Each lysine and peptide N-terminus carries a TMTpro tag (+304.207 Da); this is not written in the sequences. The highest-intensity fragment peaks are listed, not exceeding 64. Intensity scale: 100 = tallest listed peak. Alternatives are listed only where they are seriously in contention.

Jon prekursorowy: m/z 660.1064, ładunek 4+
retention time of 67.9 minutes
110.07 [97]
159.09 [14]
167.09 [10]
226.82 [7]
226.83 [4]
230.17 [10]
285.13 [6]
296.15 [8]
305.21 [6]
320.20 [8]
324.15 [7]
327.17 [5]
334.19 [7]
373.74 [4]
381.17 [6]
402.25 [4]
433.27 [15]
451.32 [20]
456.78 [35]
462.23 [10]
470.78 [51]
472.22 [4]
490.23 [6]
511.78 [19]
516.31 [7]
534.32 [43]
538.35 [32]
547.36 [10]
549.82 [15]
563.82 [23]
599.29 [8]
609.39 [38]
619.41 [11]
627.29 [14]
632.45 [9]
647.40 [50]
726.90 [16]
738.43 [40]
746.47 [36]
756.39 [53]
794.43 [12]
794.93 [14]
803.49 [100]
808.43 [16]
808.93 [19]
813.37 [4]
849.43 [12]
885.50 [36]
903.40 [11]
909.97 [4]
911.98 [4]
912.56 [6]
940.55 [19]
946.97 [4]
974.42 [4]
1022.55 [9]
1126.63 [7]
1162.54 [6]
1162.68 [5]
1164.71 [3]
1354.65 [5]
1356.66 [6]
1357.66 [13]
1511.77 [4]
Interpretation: GATIVGHWPTAGYHFEASK (confident)
Modified residues: only the fixed ones
Elemental formula: C110[13C]14H183N27[15N]4O32
Monoisotopic mass: 2636.3997 Da
Explained intensity: 78%
Bonds covered: 14 of 18
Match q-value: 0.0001
Stretches of unproven order: G1-A2, P9-G12
Annotation: 803.49: b6; 110.07: immonium H; 756.39: y11^2; 470.78: b7^2; 647.40: b4; 534.32: b3; 738.43: y4; 609.39: y3; 746.47: b5; 885.50: y5; 538.35: y2; 563.82: b8^2; 451.32: y1; 940.55: b7; 808.93: b13^2 13C; 511.78: y6^2; 808.43: b13^2; 726.90: b12^2; 433.27: b2; 627.29: int(PTAGYH); 159.09: immonium W; 849.43: y12^2; 619.41: a4; 1022.55: y6; 296.15: int(HW-CO); 324.15: int(HW); 1126.63: b8; 516.31: b3-H2O; 381.17: int(GHW); 305.21: cleaved tag; 285.13: int(HF); 912.56: a7; 490.23: int(PTAGY); 327.17: int(PTAG); 1511.77: y11

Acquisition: The digest was prepared with trypsin. MS instrument: Orbitrap Fusion Lumos.